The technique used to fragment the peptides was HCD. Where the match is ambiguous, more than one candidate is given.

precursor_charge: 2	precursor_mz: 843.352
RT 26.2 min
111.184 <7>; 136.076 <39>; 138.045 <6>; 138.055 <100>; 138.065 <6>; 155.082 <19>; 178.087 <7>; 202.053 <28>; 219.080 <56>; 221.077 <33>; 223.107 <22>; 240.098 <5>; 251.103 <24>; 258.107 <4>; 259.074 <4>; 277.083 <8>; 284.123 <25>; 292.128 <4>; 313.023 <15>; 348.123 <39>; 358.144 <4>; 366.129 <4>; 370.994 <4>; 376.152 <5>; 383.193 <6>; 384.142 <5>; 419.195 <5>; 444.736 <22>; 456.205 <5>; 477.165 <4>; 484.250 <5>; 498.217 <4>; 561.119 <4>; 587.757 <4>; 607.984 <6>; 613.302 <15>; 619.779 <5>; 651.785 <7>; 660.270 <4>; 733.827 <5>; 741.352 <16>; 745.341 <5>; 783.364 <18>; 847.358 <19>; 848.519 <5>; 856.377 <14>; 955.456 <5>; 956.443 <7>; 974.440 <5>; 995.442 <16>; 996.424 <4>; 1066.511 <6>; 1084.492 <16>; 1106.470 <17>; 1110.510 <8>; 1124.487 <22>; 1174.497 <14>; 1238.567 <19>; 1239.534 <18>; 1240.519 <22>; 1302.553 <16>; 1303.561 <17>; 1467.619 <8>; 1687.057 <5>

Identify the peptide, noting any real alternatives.
- AM(ox)EVDERPTEQYSD (0.99)

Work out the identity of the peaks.
m/z 136.076: Imm-Y
m/z 155.082: b2-CH4SO
m/z 219.080: b2
m/z 221.077: y2
m/z 284.123: b3-CH4SO
m/z 348.123: b3
m/z 358.144: int. M(ox)EV-H2O
m/z 366.129: y3-H2O
m/z 376.152: int. M(ox)EV
m/z 383.193: b4-CH4SO
m/z 384.142: y3
m/z 456.205: int. PTEQ
m/z 484.250: int. ERPT
m/z 498.217: y8++
m/z 587.757: b10++
m/z 651.785: b11++
m/z 783.364: b7-CH4SO
m/z 847.358: b7
m/z 995.442: y8
m/z 1106.470: y9-H2O
m/z 1110.510: b10-CH4SO
m/z 1124.487: y9
m/z 1174.497: b10
m/z 1238.567: b11-CH4SO
m/z 1302.553: b11
m/z 1303.561: b11 isotope
m/z 1467.619: y12

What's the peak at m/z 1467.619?
m/z: 1467.619 | Ion: y12 | Description: the last 12 residues (EVDERPTEQYSD), charge 1+

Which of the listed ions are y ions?
y2, y3, y8, y9 and y12.

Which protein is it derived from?
26S proteasome regulatory subunit 6A (PSMC3, P17980), residues 174 to 187.